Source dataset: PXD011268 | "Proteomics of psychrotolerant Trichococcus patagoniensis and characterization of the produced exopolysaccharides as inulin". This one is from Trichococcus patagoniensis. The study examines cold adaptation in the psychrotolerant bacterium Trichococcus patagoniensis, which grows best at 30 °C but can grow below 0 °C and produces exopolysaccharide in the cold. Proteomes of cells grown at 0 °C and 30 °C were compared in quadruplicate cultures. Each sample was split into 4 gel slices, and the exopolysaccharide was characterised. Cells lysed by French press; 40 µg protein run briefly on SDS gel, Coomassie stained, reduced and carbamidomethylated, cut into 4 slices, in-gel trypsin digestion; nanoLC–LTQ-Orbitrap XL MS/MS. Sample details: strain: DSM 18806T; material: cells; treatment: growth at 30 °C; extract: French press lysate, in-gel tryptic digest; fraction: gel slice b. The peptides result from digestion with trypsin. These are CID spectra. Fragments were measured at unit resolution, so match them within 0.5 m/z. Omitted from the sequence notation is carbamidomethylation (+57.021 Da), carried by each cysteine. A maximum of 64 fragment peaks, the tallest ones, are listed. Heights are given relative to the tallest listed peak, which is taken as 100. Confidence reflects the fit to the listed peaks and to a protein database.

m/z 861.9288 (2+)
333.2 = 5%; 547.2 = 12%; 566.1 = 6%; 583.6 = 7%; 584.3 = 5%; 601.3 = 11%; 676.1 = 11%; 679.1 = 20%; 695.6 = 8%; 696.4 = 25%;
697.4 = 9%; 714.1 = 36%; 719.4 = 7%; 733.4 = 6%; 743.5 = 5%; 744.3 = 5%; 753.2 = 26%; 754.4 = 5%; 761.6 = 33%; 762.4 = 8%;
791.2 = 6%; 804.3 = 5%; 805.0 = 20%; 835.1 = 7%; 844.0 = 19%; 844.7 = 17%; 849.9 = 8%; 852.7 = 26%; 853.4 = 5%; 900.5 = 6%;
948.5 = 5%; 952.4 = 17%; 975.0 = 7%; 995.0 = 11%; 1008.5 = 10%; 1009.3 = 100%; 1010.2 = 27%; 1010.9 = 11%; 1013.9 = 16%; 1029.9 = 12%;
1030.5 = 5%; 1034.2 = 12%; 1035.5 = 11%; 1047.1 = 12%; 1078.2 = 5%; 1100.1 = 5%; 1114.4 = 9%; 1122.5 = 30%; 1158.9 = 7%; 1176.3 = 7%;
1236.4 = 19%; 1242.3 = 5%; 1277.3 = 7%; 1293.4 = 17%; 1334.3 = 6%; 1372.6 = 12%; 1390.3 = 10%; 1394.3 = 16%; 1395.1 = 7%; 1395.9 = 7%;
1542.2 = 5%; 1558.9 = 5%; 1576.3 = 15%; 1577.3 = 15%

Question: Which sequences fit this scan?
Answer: AEQTGNIGFEETLWK (almost certain)

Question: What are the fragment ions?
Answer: y2 +WK = 333.2; y4 +TL = 547.2; y5 +E = 676.1; y6 +E = 805.0; y7 +F = 952.4; y8 +G = 1009.3; y9 +I = 1122.5; y10 +N = 1236.4; y11 +G = 1293.4; y12 +T = 1394.3; y13++ +Q = 761.6; b7 = 714.1; b10 +GFE = 1047.1; b11 +E = 1176.3; b12 +T = 1277.3; b13 +L = 1390.3; b14 +W = 1576.3; b8-H2O = 753.2; prec-H2O++ = 852.7; y8 isotope = 1010.2; y12 isotope = 1395.1; b14 isotope = 1577.3

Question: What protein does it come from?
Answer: site-specific DNA-methyltransferase (adenine-specific) (C8U37_10867, A0A2T5IL33), residues 2 to 16.